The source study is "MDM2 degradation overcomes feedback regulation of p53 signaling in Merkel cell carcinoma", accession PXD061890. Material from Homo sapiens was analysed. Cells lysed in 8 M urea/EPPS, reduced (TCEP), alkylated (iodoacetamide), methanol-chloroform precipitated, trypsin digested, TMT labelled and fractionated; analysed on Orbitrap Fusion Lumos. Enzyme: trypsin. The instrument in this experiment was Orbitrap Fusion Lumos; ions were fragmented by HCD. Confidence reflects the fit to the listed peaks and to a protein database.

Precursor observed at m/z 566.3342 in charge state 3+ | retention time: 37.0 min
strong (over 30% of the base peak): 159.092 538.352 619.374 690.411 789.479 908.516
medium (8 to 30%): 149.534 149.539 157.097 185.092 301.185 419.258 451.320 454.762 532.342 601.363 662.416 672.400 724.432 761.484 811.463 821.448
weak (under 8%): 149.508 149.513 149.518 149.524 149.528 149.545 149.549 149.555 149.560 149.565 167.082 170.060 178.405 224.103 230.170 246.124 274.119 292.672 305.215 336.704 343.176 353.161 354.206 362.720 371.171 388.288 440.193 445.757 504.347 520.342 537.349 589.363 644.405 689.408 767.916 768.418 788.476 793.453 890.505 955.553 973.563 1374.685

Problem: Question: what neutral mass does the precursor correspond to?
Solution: It is 1695.981 Da, since (m/z − 1.00728) × 3 gives that value.

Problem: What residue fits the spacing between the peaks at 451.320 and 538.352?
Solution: The gap equals 87.032 and corresponds to serine (S), which has a residue mass of 87.032.

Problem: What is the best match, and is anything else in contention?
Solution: [TMTpro]-NISAVPSWSK[TMTpro], 0.99

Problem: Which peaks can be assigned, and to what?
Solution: 451.320 y1 | 538.352 y2 | 724.432 y3 | 362.720 y3^2 | 811.463 y4 | 908.516 y5 | 454.762 y5^2 | 419.258 b1 | 532.342 b2 | 619.374 b3 | 690.411 b4 | 789.479 b5 | 973.563 b7 | 520.342 y2-H2O | 354.206 y3-NH3^2 | 793.453 y4-H2O | 890.505 y5-H2O | 445.757 y5-H2O^2 | 601.363 b3-H2O | 672.400 b4-H2O | 955.553 b7-H2O | 504.347 a2 | 662.416 a4 | 761.484 a5 | 157.097 PS-CO internal | 167.082 PS-H2O internal | 185.092 PS internal | 246.124 SW-CO internal | 274.119 SW internal | 353.161 PSW-H2O internal | 371.171 PSW internal | 159.092 imm. W | 305.215 tag ion

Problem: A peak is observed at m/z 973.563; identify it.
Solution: That's b7 at m/z 973.563, in other words the first 7 residues (NISAVPS), charge 1+.

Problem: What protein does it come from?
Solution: Serine/threonine-protein phosphatase 2A activator (PTPA, Q15257), residues 312 to 321.

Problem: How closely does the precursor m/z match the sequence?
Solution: The error is +0.2 ppm, given a calculated m/z of 566.3341.

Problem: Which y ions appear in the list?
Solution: y1, y2, y3, y4 and y5.